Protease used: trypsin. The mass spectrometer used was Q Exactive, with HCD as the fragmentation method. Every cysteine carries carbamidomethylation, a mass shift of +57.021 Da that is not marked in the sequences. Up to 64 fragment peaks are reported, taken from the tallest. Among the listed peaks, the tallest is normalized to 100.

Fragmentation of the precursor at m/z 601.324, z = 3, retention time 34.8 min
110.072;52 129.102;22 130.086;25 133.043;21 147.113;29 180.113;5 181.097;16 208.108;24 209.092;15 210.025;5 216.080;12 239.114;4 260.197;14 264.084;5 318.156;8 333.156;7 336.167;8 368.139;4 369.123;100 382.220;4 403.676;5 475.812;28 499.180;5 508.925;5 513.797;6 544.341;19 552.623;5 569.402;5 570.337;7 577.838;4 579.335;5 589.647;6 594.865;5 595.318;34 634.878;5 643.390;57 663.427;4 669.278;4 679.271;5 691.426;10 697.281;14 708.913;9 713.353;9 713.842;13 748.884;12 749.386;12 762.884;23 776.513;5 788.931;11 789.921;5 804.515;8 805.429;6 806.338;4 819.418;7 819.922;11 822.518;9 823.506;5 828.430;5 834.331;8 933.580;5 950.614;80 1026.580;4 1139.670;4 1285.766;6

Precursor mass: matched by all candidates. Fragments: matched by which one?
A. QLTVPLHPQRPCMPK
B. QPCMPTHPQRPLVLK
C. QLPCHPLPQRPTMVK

QPCMPTHPQRPLVLK, labeled B.

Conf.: 99%
Peaks accounted for:
147.113 → y1
260.197 → y2
569.402 → y5
950.614 → y8
475.812 → y8²⁺
544.341 → y9²⁺
594.865 → y10²⁺
1285.766 → y11
643.390 → y11²⁺
708.913 → y12²⁺
788.931 → y13²⁺
828.430 → b14²⁺
129.102 → y1-H2O
130.086 → y1-NH3
933.580 → y8-NH3
634.878 → y11-NH3²⁺
208.108 → b2-H2O
209.092 → b2-NH3
368.139 → b3-H2O
369.123 → b3-NH3
499.180 → b4-H2O
697.281 → b6-H2O
713.353 → b12-H2O²⁺
713.842 → b12-NH3²⁺
762.884 → b13-H2O²⁺
819.418 → b14-H2O²⁺
819.922 → b14-NH3²⁺
595.318 → p-H2O³⁺
239.114 → internal TH
318.156 → internal PTH-H2O
336.167 → internal PTH
382.220 → internal PQR
691.426 → internal PQRPLV
110.072 → H immonium
133.043 → C(cam) immonium